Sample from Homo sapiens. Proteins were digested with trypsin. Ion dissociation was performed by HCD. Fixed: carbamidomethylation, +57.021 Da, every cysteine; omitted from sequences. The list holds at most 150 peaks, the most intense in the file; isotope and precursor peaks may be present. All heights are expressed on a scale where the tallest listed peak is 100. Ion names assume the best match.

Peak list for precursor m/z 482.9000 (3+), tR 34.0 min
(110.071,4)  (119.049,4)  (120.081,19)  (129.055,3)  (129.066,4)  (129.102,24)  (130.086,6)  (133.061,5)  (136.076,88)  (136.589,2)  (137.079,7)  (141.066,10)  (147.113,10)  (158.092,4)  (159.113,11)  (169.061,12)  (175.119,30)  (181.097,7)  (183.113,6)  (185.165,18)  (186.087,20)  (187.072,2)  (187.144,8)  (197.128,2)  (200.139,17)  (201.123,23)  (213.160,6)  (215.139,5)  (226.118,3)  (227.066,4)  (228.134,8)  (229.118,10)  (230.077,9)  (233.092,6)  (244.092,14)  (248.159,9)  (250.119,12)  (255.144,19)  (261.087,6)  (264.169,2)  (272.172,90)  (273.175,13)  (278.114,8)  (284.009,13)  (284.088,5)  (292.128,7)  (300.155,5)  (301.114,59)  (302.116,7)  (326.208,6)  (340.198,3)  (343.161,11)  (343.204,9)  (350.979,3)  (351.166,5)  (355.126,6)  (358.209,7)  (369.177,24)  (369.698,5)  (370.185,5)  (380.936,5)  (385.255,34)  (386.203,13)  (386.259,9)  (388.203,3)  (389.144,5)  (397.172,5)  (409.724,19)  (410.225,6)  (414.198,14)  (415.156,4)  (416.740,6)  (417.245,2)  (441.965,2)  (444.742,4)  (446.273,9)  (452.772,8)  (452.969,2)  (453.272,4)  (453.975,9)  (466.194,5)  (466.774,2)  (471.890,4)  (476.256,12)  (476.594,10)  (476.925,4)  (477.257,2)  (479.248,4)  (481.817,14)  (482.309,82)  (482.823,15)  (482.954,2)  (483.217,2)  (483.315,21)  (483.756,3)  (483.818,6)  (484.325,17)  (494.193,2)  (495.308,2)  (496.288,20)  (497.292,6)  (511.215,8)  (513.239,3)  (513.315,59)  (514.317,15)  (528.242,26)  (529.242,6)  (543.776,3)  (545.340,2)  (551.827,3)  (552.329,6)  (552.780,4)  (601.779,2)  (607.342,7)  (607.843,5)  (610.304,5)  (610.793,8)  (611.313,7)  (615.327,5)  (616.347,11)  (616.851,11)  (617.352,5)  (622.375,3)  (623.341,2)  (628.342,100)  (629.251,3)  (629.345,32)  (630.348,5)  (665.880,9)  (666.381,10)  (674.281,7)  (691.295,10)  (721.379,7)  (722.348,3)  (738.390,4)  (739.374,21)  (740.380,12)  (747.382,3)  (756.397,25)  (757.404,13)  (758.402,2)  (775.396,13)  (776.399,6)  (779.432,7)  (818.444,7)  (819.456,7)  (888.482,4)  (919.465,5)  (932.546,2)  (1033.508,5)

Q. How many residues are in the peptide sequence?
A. A total of 12 residues.

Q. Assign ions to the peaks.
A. 175.12 (y1 +R), 272.17 (y2 +P), 136.59 (y2++), 385.26 (y3 +I), 513.32 (y4 +Q), 628.34 (y5 +D), 756.40 (y6 +Q), 919.47 (y7 +Y), 1033.51 (y8 +N), 186.09 (b2 +AN), 301.11 (b3 +D), 414.20 (b4 +I), 528.24 (b5 +N), 255.14 (y2-NH3), 496.29 (y4-NH3), 611.31 (y5-NH3), 738.39 (y6-H2O), 739.37 (y6-NH3), 369.70 (y6-H2O++), 169.06 (b2-NH3), 284.09 (b3-NH3), 397.17 (b4-NH3), 511.22 (b5-NH3), 674.28 (b6-NH3), 158.09 (a2), 386.20 (a4), 200.14 (internal-IN-CO), 201.12 (internal-DI-CO), 228.13 (internal-IN), 229.12 (internal-DI), 230.08 (internal-ND), 244.09 (internal-QD), 250.12 (internal-NY-CO), 278.11 (internal-NY), 292.13 (internal-YQ), 343.16 (internal-NDI), 136.08 (immonium Y), 137.08 (immonium Y 13C), 273.18 (y2 13C), 302.12 (b3 13C), 386.26 (y3 13C), 497.29 (y4-NH3 13C), 514.32 (y4 13C), 529.24 (b5 13C), 629.35 (y5 13C), 630.35 (y5 13C2), 740.38 (y6-NH3 13C), 757.40 (y6 13C), 758.40 (y6 13C2)

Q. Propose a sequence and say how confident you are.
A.
1. ANDINYQDQIPR - strong, 90%

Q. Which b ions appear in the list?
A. b2, b3, b4 and b5.

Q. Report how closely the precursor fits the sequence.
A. We calculate m/z 482.9039, so the error is -8.1 ppm.